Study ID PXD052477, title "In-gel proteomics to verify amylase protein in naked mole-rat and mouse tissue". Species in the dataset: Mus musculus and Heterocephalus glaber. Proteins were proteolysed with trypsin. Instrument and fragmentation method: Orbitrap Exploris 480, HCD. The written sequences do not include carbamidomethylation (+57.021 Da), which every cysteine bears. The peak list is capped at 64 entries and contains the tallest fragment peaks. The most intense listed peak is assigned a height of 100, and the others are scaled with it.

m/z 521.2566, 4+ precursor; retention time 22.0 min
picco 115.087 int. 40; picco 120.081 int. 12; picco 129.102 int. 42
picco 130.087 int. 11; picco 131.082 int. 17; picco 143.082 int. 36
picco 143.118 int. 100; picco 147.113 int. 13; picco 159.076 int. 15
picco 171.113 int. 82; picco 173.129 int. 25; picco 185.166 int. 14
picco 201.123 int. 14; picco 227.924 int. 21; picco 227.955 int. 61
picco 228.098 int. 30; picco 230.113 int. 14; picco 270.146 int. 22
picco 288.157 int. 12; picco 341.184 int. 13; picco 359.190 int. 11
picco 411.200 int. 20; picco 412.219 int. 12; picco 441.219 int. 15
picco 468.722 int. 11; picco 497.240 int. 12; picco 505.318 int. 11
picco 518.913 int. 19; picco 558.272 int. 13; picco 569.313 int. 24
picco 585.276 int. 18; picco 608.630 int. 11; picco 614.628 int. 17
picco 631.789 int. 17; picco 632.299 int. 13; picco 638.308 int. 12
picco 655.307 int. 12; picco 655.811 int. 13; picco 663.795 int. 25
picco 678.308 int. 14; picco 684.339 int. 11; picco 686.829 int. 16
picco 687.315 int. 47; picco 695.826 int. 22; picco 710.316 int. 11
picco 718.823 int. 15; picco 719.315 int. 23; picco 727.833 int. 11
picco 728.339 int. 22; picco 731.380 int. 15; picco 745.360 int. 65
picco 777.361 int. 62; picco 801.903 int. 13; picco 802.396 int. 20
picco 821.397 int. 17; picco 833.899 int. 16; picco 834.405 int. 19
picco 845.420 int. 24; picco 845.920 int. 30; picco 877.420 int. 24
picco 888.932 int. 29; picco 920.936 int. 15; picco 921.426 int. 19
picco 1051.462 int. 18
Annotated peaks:
147.11: y1
441.22: y3
569.31: y4
684.34: y5
821.40: y6
411.20: y6²⁺
468.72: y7²⁺
1051.46: y8
663.80: y10²⁺
727.83: y11²⁺
777.36: y12²⁺
833.90: y13²⁺
877.42: y14²⁺
585.28: y14³⁺
920.94: y15²⁺
171.11: b2
129.10: y1-H2O
130.09: y1-NH3
505.32: y4-CH4SO
695.83: y11-CH4SO²⁺
718.82: y11-H2O²⁺
719.32: y11-NH3²⁺
745.36: y12-CH4SO²⁺
801.90: y13-CH4SO²⁺
845.42: y14-CH4SO²⁺
888.93: y15-CH4SO²⁺
143.12: a2
230.11: int. AAS
270.15: int. SSI-H2O
288.16: int. SSI
120.08: imm(F)
834.41: y13²⁺ M+1
845.92: y14-CH4SO²⁺ M+1
Best hit: VAASSIVQM[+15.9949]KDDHDKM[+15.9949]FK - 0.99
Elemental formula: C88H144N24O30S2; Bonds covered: 14 of 17; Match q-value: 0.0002; Protein match: Proteasome subunit beta (Psmb2, G5C6E5); Species: Heterocephalus glaber; Observed mass: 2080.997 Da